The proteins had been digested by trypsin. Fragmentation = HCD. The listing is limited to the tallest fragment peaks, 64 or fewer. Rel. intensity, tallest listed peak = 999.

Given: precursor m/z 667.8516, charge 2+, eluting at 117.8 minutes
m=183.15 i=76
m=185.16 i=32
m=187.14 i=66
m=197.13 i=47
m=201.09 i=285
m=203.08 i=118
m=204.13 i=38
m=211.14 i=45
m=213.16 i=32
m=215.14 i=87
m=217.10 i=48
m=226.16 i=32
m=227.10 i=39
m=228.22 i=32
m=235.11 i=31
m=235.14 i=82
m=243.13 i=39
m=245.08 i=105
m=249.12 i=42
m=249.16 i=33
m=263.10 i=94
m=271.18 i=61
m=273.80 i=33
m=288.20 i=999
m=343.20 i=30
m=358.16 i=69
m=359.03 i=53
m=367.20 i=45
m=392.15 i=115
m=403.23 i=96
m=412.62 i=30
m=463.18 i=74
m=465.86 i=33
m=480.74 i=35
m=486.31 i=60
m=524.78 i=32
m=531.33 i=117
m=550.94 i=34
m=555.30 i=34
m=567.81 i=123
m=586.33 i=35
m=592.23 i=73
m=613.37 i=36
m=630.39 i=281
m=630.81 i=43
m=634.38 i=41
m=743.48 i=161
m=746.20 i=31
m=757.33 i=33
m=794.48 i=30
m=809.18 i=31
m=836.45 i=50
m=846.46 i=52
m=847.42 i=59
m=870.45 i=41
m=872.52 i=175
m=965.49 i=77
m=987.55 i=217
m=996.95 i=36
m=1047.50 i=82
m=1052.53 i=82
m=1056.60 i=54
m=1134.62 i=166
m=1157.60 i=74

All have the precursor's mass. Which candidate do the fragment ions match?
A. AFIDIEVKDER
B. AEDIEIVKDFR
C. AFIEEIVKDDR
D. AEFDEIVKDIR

The answer is D.

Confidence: secure, 99%
What each peak is: 288.20 [y2], 403.23 [y3], 531.33 [y4], 630.39 [y5], 743.48 [y6], 872.52 [y7], 987.55 [y8], 1134.62 [y9], 567.81 [y9²⁺], 201.09 [b2], 463.18 [b4], 592.23 [b5], 1047.50 [b9], 271.18 [y2-NH3], 613.37 [y5-NH3], 185.16 [internal IV-CO], 213.16 [internal IV], 215.14 [internal EI-CO], 235.11 [internal FD-CO], 243.13 [internal EI], 245.08 [internal DE], 263.10 [internal FD], 343.20 [internal VKD], 358.16 [internal DEI], 392.15 [internal EFD]